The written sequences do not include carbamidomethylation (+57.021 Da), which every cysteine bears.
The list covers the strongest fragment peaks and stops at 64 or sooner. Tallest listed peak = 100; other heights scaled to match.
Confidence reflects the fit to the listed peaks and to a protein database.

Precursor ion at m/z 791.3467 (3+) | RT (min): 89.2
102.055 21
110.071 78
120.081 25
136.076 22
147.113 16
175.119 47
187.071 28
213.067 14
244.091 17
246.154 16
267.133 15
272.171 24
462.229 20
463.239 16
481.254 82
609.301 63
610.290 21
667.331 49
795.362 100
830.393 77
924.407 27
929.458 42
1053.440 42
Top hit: [+26.0157]-AFVHWYVGEGM[+15.9949]EEGEFSEAR [85%]
Modified residues: an acetaldehyde adduct on the N-terminus and oxidation on M11
Calculated mass: 2371.0215 Da
Matched intensity: 90%
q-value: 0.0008
Measured neutral mass: 2371.018 Da
Interpreted peaks:
y1 +R	175.119
y2 +A	246.154
y4 +SE	462.229
y5 +F	609.301
y7 +GE	795.362
y8 +E	924.407
y9 +E	1053.440
b4	481.254
b5 +W	667.331
b6 +Y	830.393
b7 +V	929.458
b4-H2O	463.239
GE internal	187.071
GEG internal	244.091
imm(E)	102.055
imm(H)	110.071
imm(F)	120.081
imm(Y)	136.076

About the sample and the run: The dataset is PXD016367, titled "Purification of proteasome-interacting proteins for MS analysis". Organism of origin: Homo sapiens. The study screens for proteins that interact with the proteasome in human HCT116 cells. Cells with an endogenous PSMD6-EGFP-3xFLAG knock-in and untagged wild-type cells were formaldehyde cross-linked, and proteasome complexes were affinity-purified with anti-FLAG beads for LC-MS/MS, with wild type as the background control. Sample details: strain: HCT116; material: cells; genotype: PSMD6-EGFP-3xFLAG knock-in (homozygous); treatment: formaldehyde cross-linking 0.2%; extract: anti-FLAG pull-down, FLAG peptide elution. Digestion of the proteins employed trypsin. How were the spectra acquired? On Q Exactive, using HCD.